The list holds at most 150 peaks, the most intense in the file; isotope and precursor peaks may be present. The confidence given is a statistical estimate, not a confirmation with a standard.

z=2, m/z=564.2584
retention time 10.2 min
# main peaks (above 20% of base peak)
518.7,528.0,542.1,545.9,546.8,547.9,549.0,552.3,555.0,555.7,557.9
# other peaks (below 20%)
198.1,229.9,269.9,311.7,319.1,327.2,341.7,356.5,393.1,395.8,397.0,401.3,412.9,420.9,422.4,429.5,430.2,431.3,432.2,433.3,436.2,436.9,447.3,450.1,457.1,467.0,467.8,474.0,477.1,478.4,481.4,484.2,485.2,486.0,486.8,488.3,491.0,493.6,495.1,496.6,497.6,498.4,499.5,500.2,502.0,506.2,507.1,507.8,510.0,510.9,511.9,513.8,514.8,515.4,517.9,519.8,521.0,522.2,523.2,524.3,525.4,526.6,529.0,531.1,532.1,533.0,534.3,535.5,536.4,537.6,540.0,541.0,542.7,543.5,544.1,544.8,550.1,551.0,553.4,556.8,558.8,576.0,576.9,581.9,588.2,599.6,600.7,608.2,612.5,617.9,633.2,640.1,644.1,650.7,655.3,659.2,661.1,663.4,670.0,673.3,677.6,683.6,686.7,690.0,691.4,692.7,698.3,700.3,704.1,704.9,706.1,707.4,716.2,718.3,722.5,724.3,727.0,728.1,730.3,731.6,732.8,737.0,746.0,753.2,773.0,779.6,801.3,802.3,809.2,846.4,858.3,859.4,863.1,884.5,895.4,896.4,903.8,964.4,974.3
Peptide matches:
* GPDGPAGEQGSR 99%
Monoisotopic mass: 1126.5003 Da
Precursor mass error: +1.7 ppm
Share of listed intensity explained: 20%
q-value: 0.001
Precursor neutral mass: 1126.502 Da
Ion assignments: y3 319.1; y4 447.3; y5 576.0; y6 633.2; y8 801.3; y9 858.3; b4 327.2; b6 495.1; b7 552.3; b9 809.2; b6-18 477.1; b7-18 534.3; parent-18^2+ 555.0; b7 iso1 553.4; y5 iso1 576.9; y8 iso1 802.3; y9 iso1 859.4

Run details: Sample conditions: run type: standard; material: synthetic tryptic peptide pool. Peptides were fragmented with CID and the spectra were recorded on Orbitrap Fusion ETD. Fragment masses are of low resolution, good to about 0.5 m/z. Sample: chemically synthesised peptides.